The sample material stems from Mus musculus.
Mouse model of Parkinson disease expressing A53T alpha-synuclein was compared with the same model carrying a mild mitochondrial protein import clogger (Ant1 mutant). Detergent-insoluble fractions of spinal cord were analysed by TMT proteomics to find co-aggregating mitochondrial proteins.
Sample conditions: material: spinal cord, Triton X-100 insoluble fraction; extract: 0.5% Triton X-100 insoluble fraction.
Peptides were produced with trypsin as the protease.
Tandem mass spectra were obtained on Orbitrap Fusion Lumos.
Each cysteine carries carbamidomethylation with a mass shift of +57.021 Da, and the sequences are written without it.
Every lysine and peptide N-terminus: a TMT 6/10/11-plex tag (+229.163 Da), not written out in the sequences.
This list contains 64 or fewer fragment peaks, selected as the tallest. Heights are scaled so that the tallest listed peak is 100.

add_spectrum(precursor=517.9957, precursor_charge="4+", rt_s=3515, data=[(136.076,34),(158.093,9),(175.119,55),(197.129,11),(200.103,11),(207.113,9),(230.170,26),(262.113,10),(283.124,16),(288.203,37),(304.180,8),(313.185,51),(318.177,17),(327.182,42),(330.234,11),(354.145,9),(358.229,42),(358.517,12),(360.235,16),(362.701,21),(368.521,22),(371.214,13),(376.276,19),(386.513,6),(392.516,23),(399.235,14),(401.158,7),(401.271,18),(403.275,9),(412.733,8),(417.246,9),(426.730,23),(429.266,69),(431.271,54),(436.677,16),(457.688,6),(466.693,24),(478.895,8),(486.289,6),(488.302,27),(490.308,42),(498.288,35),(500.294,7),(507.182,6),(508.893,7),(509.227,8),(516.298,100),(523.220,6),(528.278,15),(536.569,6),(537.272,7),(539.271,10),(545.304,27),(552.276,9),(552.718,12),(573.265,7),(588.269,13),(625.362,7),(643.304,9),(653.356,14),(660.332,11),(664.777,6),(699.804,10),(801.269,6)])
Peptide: QASHAQLGDAYDQEIR, carrying a calcium ion in place of two protons (+37.947 Da) at an undetermined site
Est. probability: 0.90
Protein's organism: Mus musculus
Measured neutral mass: 2067.954 Da
Identified fragments: y1 (175.119), y2 (288.203), y3 (417.246), y4 (545.304), y5 (660.332), y9(2+) (552.718), b1 (358.229), b2 (429.266), b3 (516.298), b4 (653.356), b4(2+) (327.182), b5(2+) (362.701), b6(2+) (426.730), b9(2+) (588.269), y1-NH3 (158.093), y3-H2O (399.235), y4-NH3 (528.278), y5-NH3 (643.304), y11-NH3(2+) (664.777), y12-H2O(2+) (699.804), b3-H2O (498.288), b4-H2O(2+) (318.177), a1 (330.234), a2 (401.271), a3 (488.302), a4 (625.362), AQ internal (200.103), AQL internal (313.185), Imm-Y (136.076), intact tag (230.170)